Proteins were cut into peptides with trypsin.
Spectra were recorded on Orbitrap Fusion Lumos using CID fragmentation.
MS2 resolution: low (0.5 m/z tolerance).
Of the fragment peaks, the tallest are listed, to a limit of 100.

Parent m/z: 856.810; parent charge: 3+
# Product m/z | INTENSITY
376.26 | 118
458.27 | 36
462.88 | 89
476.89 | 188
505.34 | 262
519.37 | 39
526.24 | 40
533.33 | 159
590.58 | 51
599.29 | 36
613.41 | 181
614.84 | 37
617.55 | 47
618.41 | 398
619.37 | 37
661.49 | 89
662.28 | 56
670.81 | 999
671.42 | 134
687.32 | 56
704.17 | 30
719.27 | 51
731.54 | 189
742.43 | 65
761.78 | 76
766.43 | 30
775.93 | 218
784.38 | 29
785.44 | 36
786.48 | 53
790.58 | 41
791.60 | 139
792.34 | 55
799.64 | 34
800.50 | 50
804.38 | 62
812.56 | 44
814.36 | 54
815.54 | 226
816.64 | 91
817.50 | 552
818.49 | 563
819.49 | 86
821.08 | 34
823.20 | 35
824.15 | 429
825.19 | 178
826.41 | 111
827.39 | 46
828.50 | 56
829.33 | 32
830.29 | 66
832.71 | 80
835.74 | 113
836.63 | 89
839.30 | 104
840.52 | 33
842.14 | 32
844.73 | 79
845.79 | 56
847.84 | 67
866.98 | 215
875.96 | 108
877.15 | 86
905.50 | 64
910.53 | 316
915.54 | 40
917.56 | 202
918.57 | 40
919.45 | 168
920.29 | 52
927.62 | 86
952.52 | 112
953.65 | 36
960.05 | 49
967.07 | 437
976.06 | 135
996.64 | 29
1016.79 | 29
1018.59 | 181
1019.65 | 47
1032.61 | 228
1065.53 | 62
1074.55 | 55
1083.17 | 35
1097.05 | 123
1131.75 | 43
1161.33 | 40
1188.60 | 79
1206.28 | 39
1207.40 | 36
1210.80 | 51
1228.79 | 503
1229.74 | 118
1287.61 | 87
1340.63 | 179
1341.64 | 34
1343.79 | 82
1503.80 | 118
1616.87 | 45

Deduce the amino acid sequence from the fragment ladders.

For the precursor at m/z 856.810 in charge state 3+, the neutral mass is 2567.408 Da.

From the C-terminus, the y series, with water plus one proton (19.018) as its origin:
y1 376.26: +357.24 = K(+229.16)
y2 505.34: +129.08 = E
y3 618.41: +113.07 = L/I
y4 731.54: +113.13 = L/I
y5 818.49: +86.95 = S
y6 917.56: +99.07 = V
y7 1018.59: +101.03 = T
y8 1131.75: +113.16 = L/I
y9 1228.79: +97.04 = P
y10 1343.79: +115.00 = D
y11 1503.80: +160.01 = C(+57.02)
y12 1616.87: +113.07 = L/I
The last y ion falls 951.55 short of MH+, which corresponds to residues not identified by this step

From the N-terminus, the b series, with one proton (1.007) as its origin:
b2 458.27: +457.26 = possibly D + L/I, or E + V, or M + P, or N + N, after taking off the terminal +229.16 (order not shown)
b4 687.32: +229.05 = possibly D + N, or Q + T (order not shown)
b5 815.54: +128.22 = Q
b6 952.52: +136.98 = H
b7 1065.53: +113.01 = L/I
b9 1340.63: +275.10 = possibly C(+57.02) + D, or F + Q, or M(+15.99) + Q (order not shown)

From these steps alone: [457.26 Da][229.05 Da]QHLC[+57.0215]DPLTVSLLEK[+229.1629]. I and L are not distinguished.

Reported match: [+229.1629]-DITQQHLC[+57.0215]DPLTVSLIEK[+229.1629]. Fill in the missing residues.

- [+229.1629]-DI: calculated 457.274, observed 457.26
- TQ: calculated 229.106, observed 229.05
Total: 2567.403 Da calculated, 2567.408 Da from the precursor.

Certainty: 99%
Labelled peaks: y1+ = 376.26, y2+ = 505.34, y3+ = 618.41, y4+ = 731.54, y5+ = 818.49, y6+ = 917.56, y7+ = 1018.59, y8+ = 1131.75, y9+ = 1228.79, y9++ = 614.84, y10+ = 1343.79, y11+ = 1503.80, y12+ = 1616.87, b2+ = 458.27, b4+ = 687.32, b5+ = 815.54, b6+ = 952.52, b6++ = 476.89, b7+ = 1065.53, b7++ = 533.33, b8++ = 613.41, b9+ = 1340.63, b9++ = 670.81, b10++ = 719.27, b11++ = 775.93, b13++ = 875.96, b14++ = 919.45, b15++ = 976.06, b16++ = 1032.61, b17++ = 1097.05, y9-H2O+ = 1210.80, b12-H2O++ = 817.50, b13-H2O++ = 866.98, b14-H2O++ = 910.53, b15-H2O++ = 967.07, y3+ isotope = 619.37, b5+ isotope = 816.64, y5+ isotope = 819.49, y6+ isotope = 918.57, b6+ isotope = 953.65, y7+ isotope = 1019.65, y9+ isotope = 1229.74, b9+ isotope = 1341.64